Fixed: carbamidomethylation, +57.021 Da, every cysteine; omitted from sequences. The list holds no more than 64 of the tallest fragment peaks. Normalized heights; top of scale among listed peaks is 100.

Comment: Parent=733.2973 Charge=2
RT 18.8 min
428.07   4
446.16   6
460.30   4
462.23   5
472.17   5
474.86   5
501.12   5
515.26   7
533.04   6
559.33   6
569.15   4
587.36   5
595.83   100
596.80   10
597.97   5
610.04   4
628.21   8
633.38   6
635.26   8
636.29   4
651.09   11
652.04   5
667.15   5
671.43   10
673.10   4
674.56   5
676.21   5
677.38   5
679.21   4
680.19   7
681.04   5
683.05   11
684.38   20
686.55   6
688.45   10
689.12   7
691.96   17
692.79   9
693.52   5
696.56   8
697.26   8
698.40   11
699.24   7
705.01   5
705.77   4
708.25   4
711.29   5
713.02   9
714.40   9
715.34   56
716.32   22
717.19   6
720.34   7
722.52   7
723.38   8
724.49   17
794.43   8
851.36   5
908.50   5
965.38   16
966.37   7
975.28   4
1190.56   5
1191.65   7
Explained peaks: 460.30 y6, 680.19 y8, 794.43 y10, 851.36 y11, 908.50 y12, 965.38 y13, 1190.56 y15, 595.83 y15²⁺, 501.12 b4, 720.34 y9-NH3, 711.29 b8-H2O, 724.49 p-H2O²⁺, 966.37 y13+i
Ranked matches:
1) DCPQGGGGGGYGGGGGR (confident, 99%)
Mods: only the fixed ones; Elemental formula: C56H84N22O23S; Precursor error: +0.0 ppm; Order not shown by the fragments: D1-C2, P3-Q4, G10-Y11, G12-R17

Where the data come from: The proteins were cleaved with trypsin. Fragmentation: CID. Low-resolution MS/MS; allow 0.5 m/z on fragment masses.